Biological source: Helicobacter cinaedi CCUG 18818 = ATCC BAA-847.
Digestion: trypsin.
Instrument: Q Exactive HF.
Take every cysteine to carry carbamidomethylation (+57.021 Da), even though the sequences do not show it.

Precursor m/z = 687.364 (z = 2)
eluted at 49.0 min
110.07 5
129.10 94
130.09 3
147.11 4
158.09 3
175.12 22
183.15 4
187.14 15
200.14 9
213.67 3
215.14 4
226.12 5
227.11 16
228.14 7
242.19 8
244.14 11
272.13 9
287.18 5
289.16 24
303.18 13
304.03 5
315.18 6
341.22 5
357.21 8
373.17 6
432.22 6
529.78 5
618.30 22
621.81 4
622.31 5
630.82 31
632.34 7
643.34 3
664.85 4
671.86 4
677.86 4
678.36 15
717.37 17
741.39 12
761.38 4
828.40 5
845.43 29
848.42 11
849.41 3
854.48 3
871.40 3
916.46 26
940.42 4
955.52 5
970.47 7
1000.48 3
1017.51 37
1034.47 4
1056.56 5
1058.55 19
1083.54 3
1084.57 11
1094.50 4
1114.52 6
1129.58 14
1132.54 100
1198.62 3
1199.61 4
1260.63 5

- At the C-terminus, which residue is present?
  R = arginine.

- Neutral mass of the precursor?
  The m/z less the proton mass (1.00728), all multiplied by 2, is 1372.713 Da.

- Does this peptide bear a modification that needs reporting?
  No modification to report.

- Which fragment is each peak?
  1132.54	y10
1017.51	y9
630.82	y11²⁺
845.43	y7
916.46	y8
618.30	y5
175.12	y1
717.37	y6
678.36	prec-H2O²⁺
303.18	y3
200.14	int QV-CO
242.19	b2
357.21	b3
228.14	int QV
1114.52	y10-H2O
432.22	y4
828.40	y7-NH3
1260.63	y11
622.31	y11-NH3²⁺
621.81	y11-H2O²⁺
1199.61	b11
1000.48	y9-NH3
158.09	y1-NH3

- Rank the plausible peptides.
  IKDTAQVWEGAR
Confidence in the match: 0.99

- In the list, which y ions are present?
  y1, y3, y4, y5, y6, y7, y8, y9, y10 and y11.

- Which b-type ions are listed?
  b2, b3 and b11.